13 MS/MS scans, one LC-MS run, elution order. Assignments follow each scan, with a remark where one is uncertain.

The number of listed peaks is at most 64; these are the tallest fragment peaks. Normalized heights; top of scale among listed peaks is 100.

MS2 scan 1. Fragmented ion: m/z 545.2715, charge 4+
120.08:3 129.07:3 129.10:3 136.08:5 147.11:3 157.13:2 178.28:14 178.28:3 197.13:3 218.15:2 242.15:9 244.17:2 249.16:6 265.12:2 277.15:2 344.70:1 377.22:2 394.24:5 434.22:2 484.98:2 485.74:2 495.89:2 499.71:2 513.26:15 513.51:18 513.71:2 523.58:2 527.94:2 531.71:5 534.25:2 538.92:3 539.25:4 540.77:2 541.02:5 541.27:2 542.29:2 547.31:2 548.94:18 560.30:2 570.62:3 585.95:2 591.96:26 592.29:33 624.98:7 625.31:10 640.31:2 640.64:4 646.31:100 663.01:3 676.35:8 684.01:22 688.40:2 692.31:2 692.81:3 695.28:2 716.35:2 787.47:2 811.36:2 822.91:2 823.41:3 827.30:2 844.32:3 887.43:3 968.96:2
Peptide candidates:
1. GAIYEGRPNGM[Oxidation]NDVKNEVAK, secure
Peak labels: 646.31 -> y17(3+), 592.29 -> y16(3+) 13C, 591.96 -> y16(3+), 684.01 -> y18(3+), 513.51 -> y18(4+) 13C, 548.94 -> y15(3+), 513.26 -> y18(4+), 242.15 -> b3, 249.16 -> internal-IY-28, 541.02 -> parent-17(4+), 394.24 -> y7(2+), 136.08 -> immonium Y, 147.11 -> y1, 129.07 -> b2, 887.43 -> y16(2+), 129.10 -> y1-18, 823.41 -> y15(2+) 13C, 541.27 -> parent-17(4+) 13C, 540.77 -> parent-18(4+), 560.30 -> y5, 822.91 -> y15(2+), 218.15 -> y2, 688.40 -> y6, 716.35 -> y13(2+), 542.29 -> y5-18, 277.15 -> internal-IY, 968.96 -> y17(2+), 534.25 -> b5, 787.47 -> y7, 484.98 -> y17(4+), 344.70 -> y6(2+)

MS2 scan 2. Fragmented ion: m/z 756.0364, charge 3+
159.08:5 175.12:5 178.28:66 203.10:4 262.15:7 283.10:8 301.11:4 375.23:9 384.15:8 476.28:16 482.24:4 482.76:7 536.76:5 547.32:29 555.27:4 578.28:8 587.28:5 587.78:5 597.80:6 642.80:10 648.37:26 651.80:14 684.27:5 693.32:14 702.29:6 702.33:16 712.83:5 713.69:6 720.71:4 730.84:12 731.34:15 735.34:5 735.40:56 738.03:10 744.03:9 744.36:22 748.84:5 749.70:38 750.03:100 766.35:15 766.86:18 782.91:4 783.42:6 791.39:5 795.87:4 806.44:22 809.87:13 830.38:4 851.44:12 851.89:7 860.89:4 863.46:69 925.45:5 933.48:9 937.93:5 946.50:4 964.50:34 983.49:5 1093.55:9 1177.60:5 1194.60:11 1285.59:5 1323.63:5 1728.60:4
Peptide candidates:
1. EGNTYHKIETETGASTATISR, secure
Peak labels: 750.03 -> parent-18(3+), 863.46 -> y9, 735.40 -> y7, 964.50 -> y10, 547.32 -> y5, 648.37 -> y6, 806.44 -> y8, 766.86 -> b14(2+) 13C, 702.33 -> b12(2+), 476.28 -> y4, 731.34 -> b13(2+) 13C, 766.35 -> b14(2+), 651.80 -> b11(2+), 693.32 -> b12-18(2+), 809.87 -> b15(2+), 730.84 -> b13(2+), 851.44 -> y16(2+), 1194.60 -> y12, 642.80 -> b11-18(2+), 375.23 -> y3, 1093.55 -> y11, 384.15 -> b4-18, 283.10 -> b3-18, 578.28 -> b10-18(2+), 262.15 -> y2, 851.89 -> b16-17(2+), 482.76 -> y10(2+), 597.80 -> y12(2+), 702.29 -> b6, 783.42 -> y15(2+) 13C, 536.76 -> b9(2+), 175.12 -> y1, 587.78 -> b10(2+) 13C, 925.45 -> b8-18, 983.49 -> y18(2+), 684.27 -> b6-18, 1323.63 -> y13, 587.28 -> b10(2+), 159.08 -> a2, 946.50 -> y10-18, 782.91 -> y15(2+), 830.38 -> b7, 301.11 -> b3

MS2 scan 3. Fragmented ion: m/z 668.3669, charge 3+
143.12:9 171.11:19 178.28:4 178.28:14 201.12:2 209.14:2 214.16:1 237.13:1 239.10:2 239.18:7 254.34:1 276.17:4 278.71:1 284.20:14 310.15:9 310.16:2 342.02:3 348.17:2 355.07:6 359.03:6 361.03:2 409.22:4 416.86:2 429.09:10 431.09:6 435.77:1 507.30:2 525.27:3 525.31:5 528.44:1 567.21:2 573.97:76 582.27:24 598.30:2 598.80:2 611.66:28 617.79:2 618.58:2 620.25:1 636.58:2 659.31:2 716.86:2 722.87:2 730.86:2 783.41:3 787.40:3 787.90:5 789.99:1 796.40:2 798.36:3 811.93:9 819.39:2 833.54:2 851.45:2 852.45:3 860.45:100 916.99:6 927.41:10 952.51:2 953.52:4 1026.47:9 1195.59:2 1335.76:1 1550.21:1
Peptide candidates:
1. VALPGGC[+71.0371]AIGSRPIDQHLK, probable
Peak labels: 860.45 -> y16(2+), 573.97 -> y16(3+), 611.66 -> y17(3+), 171.11 -> b2, 284.20 -> b3, 143.12 -> a2, 811.93 -> y15(2+), 916.99 -> y17(2+), 525.31 -> y4, 783.41 -> y14(2+), 952.51 -> y18(2+), 507.30 -> y4-18, 851.45 -> y16-18(2+)

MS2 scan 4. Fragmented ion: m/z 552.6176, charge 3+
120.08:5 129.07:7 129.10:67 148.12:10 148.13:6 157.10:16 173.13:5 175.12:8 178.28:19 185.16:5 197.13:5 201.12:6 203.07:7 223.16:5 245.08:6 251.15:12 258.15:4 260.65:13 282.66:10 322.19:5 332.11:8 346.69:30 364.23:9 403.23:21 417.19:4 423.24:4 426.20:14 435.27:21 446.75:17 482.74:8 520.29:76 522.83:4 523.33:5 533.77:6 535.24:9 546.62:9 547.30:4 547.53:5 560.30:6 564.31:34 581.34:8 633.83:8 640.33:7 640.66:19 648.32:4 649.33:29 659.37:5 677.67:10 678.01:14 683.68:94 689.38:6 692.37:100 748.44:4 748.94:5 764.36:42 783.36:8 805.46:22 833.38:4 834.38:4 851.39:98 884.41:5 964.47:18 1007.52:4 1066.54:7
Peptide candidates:
1. HIIAEQISDEPTFR, secure
Peak labels: 692.37 -> b6, 851.39 -> y7, 520.29 -> y4, 764.36 -> y6, 564.31 -> b5, 346.69 -> b6(2+), 649.33 -> y5, 805.46 -> b7, 403.23 -> b7(2+), 435.27 -> b4, 964.47 -> y8, 446.75 -> b8(2+), 426.20 -> y7(2+), 260.65 -> y4(2+), 251.15 -> b2, 282.66 -> b5(2+), 364.23 -> b3, 546.62 -> parent-18(3+), 175.12 -> y1, 482.74 -> y8(2+), 332.11 -> internal-SDE, 203.07 -> internal-SD, 245.08 -> internal-DE, 201.12 -> internal-IS, 173.13 -> internal-IS-28, 120.08 -> immonium F, 223.16 -> a2, 322.19 -> y2, 423.24 -> y3, 1007.52 -> b9, 417.19 -> y7-18(2+), 834.38 -> y7-18 13C, 833.38 -> y7-18

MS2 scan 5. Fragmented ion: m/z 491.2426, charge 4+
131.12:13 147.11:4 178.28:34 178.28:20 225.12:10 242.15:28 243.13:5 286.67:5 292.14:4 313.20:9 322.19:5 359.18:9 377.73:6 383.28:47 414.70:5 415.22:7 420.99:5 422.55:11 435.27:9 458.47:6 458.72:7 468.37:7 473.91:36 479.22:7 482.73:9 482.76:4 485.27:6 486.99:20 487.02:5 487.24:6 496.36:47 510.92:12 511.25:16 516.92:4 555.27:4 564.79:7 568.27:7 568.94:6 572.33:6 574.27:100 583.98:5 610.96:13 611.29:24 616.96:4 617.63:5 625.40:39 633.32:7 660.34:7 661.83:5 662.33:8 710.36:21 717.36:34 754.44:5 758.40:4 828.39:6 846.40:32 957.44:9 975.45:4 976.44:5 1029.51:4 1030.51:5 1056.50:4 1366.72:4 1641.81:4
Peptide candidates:
1. LQGDEPGHVAEAADHIFR, secure
Peak labels: 574.27 -> y16(3+), 473.91 -> y13(3+), 242.15 -> b2, 710.36 -> y13(2+), 486.99 -> parent-17(4+), 422.55 -> y11(3+), 225.12 -> b2-17, 435.27 -> y3, 662.33 -> y12(2+) 13C, 633.32 -> y11(2+), 564.79 -> y10(2+), 415.22 -> y7(2+), 572.33 -> y4, 487.24 -> parent-17(4+) 13C, 322.19 -> y2, 1030.51 -> y9 13C, 661.83 -> y12(2+), 286.67 -> y4(2+), 292.14 -> internal-PGH, 758.40 -> y6, 616.96 -> y17(3+), 516.92 -> y14(3+), 555.27 -> y15(3+), 1029.51 -> y9

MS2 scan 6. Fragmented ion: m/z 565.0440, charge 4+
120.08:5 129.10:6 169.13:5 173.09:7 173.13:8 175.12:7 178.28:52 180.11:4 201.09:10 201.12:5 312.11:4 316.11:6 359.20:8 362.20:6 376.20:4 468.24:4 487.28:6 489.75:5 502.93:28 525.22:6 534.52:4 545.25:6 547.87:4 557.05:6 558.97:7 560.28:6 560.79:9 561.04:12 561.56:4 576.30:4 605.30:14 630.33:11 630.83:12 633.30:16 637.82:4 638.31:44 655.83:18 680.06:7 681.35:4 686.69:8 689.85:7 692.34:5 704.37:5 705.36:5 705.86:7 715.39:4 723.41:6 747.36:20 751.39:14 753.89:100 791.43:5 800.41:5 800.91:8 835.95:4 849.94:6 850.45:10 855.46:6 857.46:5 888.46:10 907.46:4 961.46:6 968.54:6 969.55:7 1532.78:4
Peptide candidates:
1. C[+71.0371]HVNLIPVNYVPERDYVR, probable
Peak labels: 753.89 -> y12(2+), 638.31 -> b5, 502.93 -> y12(3+), 655.83 -> y10(2+), 751.39 -> b6, 561.04 -> parent-17(4+) 13C, 560.79 -> parent-17(4+), 705.86 -> y11(2+) 13C, 175.12 -> y1, 525.22 -> b4, 705.36 -> y11(2+), 376.20 -> b6(2+), 312.11 -> b2

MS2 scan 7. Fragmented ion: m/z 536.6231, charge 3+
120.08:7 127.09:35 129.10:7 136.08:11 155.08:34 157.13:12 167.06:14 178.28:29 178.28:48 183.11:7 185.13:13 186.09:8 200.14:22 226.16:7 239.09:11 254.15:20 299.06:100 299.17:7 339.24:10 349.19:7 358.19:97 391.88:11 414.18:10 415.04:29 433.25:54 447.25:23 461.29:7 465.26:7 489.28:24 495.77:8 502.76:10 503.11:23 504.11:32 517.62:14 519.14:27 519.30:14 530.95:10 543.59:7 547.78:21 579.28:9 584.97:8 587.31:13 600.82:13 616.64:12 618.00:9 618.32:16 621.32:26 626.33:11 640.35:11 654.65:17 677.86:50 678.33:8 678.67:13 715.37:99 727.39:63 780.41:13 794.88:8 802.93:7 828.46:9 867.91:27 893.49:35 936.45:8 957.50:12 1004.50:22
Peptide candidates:
1. GPVLFHELPENLSR, secure
Peak labels: 715.37 -> y6, 358.19 -> y6(2+), 727.39 -> y12(2+), 677.86 -> y11(2+), 893.49 -> b8, 127.09 -> a2, 155.08 -> b2, 621.32 -> y10(2+), 489.28 -> y4, 447.25 -> b8(2+), 547.78 -> y9(2+), 254.15 -> b3, 618.32 -> y5, 517.62 -> y13(3+), 780.41 -> b7, 957.50 -> y8, 414.18 -> internal-FHE, 530.95 -> parent-17(3+), 828.46 -> y7, 495.77 -> b9(2+), 226.16 -> a3, 120.08 -> immonium F, 349.19 -> y6-18(2+)

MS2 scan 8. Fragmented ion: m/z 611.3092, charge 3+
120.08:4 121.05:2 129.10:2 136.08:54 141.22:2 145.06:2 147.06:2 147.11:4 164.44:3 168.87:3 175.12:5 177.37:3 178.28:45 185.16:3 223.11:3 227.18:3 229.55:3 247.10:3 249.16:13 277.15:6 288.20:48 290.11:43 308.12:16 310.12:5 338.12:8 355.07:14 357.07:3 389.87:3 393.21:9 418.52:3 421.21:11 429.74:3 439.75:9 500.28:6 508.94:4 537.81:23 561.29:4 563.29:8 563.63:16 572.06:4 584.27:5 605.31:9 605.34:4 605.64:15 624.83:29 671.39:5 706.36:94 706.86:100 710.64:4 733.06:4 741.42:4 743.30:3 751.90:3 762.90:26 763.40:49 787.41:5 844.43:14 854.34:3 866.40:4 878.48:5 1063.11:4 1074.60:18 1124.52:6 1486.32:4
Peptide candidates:
1. GSYIYC[+71.0371]PVHQLPDIR, probable
Peak labels: 706.86 -> y11(2+) 13C, 706.36 -> y11(2+), 136.08 -> immonium Y, 288.20 -> y2, 290.11 -> b3-18, 624.83 -> y10(2+), 762.90 -> y12(2+), 537.81 -> y9(2+), 1074.60 -> y9, 308.12 -> b3, 563.63 -> y13(3+) 13C, 605.64 -> parent-17(3+), 844.43 -> y13(2+), 249.16 -> internal-YI-28, 421.21 -> b4, 439.75 -> y7(2+), 393.21 -> a4, 605.31 -> parent-18(3+), 338.12 -> internal-YC[+71.0371], 563.29 -> y13(3+), 500.28 -> y4, 277.15 -> internal-YI, 878.48 -> y7, 175.12 -> y1, 310.12 -> internal-YC[+71.0371]-28, 584.27 -> b5, 741.42 -> y6, 508.94 -> y12(3+), 145.06 -> b2

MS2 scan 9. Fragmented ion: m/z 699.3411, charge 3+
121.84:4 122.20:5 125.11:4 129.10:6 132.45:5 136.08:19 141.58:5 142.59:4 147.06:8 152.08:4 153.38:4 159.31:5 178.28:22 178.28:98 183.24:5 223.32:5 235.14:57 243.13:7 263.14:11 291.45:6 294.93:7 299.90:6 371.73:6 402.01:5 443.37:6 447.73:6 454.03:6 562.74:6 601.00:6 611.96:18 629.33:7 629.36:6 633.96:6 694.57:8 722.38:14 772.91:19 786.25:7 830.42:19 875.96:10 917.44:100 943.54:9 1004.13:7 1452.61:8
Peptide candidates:
1. YVC[+71.0371]DTSVVLNDALDEGRR, probable
Peak labels: 917.44 -> y16(2+), 235.14 -> a2, 830.42 -> y15(2+), 772.91 -> y14(2+), 136.08 -> immonium Y, 611.96 -> y16(3+), 722.38 -> y13(2+), 263.14 -> b2, 629.33 -> y11(2+)

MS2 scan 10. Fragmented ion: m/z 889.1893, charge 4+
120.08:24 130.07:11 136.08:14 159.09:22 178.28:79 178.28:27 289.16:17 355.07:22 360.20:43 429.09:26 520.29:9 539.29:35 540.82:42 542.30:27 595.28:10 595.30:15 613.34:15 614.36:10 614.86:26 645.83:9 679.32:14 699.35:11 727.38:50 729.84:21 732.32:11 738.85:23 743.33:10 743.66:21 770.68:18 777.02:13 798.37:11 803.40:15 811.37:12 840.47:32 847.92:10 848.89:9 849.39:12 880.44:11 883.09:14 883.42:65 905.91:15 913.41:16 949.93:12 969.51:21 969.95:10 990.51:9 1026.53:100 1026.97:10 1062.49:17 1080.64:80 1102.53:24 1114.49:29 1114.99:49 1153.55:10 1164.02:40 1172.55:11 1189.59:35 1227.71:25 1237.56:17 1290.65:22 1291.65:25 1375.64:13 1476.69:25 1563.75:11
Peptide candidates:
1. GDYIHLSPNTHVNM[Oxidation]SQSTNDVFPTAIHISTLK, uncertain
Peak labels: 1080.64 -> y10, 883.42 -> b8, 1114.99 -> b20(2+) 13C, 540.82 -> y10(2+), 1164.02 -> b21(2+), 1114.49 -> b20(2+), 1227.71 -> y11, 120.08 -> immonium F, 743.66 -> b20(3+) 13C, 1237.56 -> b22(2+), 905.91 -> b16(2+), 136.08 -> immonium Y, 699.35 -> b6, 798.37 -> b14(2+), 743.33 -> b20(3+), 614.36 -> y11(2+), 520.29 -> internal-PTAIH

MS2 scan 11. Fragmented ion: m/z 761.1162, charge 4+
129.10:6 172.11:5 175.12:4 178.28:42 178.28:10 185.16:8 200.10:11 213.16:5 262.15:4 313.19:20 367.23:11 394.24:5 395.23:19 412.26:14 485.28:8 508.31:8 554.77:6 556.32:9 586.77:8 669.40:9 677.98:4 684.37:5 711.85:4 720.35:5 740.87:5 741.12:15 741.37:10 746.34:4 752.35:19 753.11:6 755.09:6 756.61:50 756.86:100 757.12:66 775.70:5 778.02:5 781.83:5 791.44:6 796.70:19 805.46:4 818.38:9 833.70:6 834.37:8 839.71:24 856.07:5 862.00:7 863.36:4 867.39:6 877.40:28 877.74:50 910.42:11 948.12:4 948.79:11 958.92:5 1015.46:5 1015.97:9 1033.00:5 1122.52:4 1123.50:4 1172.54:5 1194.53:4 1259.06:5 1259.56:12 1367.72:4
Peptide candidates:
1. QALVIEGSDVLANHFGM[Oxidation]APGM[Oxidation]LTEHESR, probable
Peak labels: 756.86 -> parent-17(4+), 757.12 -> parent-17(4+) 13C, 877.74 -> y24(3+) 13C, 756.61 -> parent-18(4+), 877.40 -> y24(3+), 839.71 -> y23(3+), 313.19 -> b3, 796.70 -> y22(3+), 395.23 -> b4-17, 412.26 -> b4, 1259.56 -> y23(2+) 13C, 910.42 -> y25(3+), 200.10 -> b2, 1015.97 -> y18(2+) 13C, 586.77 -> y10(2+), 508.31 -> b5-17, 185.16 -> internal-LV-28, 554.77 -> y10-64(2+), 1172.54 -> y10, 958.92 -> y17(2+), 213.16 -> internal-LV, 1015.46 -> y18(2+), 1259.06 -> y23(2+), 394.24 -> b4-18, 172.11 -> a2, 1122.52 -> y20(2+), 1194.53 -> y22(2+), 262.15 -> y2, 175.12 -> y1, 948.12 -> y26(3+)

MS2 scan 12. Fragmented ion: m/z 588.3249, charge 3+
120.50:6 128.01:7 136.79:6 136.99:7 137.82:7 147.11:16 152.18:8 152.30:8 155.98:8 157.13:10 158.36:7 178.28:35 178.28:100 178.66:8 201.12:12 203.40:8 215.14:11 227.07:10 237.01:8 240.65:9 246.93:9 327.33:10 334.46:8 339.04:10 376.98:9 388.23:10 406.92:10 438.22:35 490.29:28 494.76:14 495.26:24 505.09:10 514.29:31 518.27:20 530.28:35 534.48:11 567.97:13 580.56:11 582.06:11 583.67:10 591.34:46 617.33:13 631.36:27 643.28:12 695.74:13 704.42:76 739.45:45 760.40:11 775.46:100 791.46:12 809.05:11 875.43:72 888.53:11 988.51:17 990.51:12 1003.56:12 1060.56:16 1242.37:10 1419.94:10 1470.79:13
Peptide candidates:
1. RM[Oxidation]ITIEDIALTTEIK, secure
Peak labels: 775.46 -> y7, 704.42 -> y6, 875.43 -> b7, 591.34 -> y5, 438.22 -> b7(2+), 530.28 -> b9(2+), 490.29 -> y4, 631.36 -> b5, 518.27 -> b4, 988.51 -> b8, 147.11 -> y1, 494.76 -> b8(2+), 1003.56 -> y9, 888.53 -> y8, 760.40 -> b6, 215.14 -> internal-IT, 388.23 -> y7(2+)

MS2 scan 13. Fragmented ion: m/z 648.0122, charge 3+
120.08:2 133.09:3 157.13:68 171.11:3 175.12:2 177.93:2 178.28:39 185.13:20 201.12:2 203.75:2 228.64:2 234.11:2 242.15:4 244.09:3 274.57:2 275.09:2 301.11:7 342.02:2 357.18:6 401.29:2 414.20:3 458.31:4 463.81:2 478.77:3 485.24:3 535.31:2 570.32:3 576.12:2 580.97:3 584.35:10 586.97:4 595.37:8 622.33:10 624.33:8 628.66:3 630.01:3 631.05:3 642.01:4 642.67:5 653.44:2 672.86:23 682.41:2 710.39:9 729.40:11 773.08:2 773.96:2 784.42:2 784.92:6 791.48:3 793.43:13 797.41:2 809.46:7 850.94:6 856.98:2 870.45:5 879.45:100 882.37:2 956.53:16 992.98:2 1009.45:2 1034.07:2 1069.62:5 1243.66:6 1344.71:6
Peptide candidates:
1. AIGDQLTC[+71.0371]IFVDHGLLR, probable
Peak labels: 879.45 -> y15(2+), 157.13 -> a2, 672.86 -> y11(2+), 185.13 -> b2, 956.53 -> y8, 793.43 -> y13(2+), 729.40 -> y12(2+), 622.33 -> y10(2+), 710.39 -> y6, 595.37 -> y5, 624.33 -> y16(3+), 301.11 -> internal-GDQ, 809.46 -> y7, 1243.66 -> y10, 1344.71 -> y11, 850.94 -> y14(2+), 784.92 -> y13-17(2+), 357.18 -> b4, 1069.62 -> y9, 870.45 -> y15-18(2+), 242.15 -> b3, 458.31 -> y4, 642.01 -> parent-18(3+), 485.24 -> b5, 244.09 -> internal-DQ, 478.77 -> y8(2+), 414.20 -> internal-IGDQ, 171.11 -> internal-IG, 175.12 -> y1, 535.31 -> y9(2+), 784.42 -> y13-18(2+), 120.08 -> immonium F, 401.29 -> y3

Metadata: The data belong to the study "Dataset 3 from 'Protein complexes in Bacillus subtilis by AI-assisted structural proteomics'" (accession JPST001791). Origin (species): Bacillus subtilis subsp. subtilis str. 168. Conditions of this sample: strain: 168; material: cells, soluble proteome; treatment: in-cell crosslinking with DSSO; extract: crosslinked peptides enriched by cation exchange and size exclusion chromatography. Proteolysis was carried out with trypsin. For these measurements the instrument was Orbitrap Fusion Lumos.